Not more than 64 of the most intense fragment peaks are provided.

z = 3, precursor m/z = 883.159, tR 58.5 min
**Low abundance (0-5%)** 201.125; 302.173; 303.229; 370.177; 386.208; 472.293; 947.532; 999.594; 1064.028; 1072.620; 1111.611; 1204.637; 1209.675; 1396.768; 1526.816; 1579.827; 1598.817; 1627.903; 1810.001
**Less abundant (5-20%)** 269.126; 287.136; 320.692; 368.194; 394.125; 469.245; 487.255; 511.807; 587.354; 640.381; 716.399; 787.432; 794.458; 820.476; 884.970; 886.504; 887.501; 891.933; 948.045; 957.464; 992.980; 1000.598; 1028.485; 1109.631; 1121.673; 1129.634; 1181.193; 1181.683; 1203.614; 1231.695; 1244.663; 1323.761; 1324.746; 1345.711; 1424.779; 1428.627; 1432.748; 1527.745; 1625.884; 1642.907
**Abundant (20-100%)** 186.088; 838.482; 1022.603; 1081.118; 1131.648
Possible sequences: {"ANTVTPAVGRLEVSMVK[+56.0262]PTPGLTPR": "40%"}
Observed mass: 2646.455 Da
Annotation: y8 at 838.482, y20(2+) at 1081.118, y21(2+) at 1131.648, y9 at 1022.603, b2 at 186.088, b3-H2O at 269.126, b3 at 287.136, y6 at 640.381, b4-H2O at 368.194, b5-H2O at 469.245, y10 at 1121.673, b16 at 1625.884, y23(2+) at 1231.695, b5 at 487.255, y9(2+) at 511.807, b22-NH3(2+) at 1129.634, y6(2+) at 320.692, y8-H2O at 820.476, b15 at 1526.816, int(TV) at 201.125, y17(2+) at 947.532, b4 at 386.208, b17 at 1810.001, b12 at 1209.675, int(TVT) at 302.173

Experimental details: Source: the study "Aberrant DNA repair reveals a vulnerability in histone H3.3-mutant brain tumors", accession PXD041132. The sample originates from Homo sapiens. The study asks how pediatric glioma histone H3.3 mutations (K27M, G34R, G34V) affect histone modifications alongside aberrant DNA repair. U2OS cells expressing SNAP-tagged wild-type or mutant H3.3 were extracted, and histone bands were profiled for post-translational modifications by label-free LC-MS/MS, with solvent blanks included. The sample: strain: U2OS; material: cells (histone gel bands from total extract). Peptides were generated by digestion with trypsin. Spectra from Q Exactive HF, fragmentation method HCD.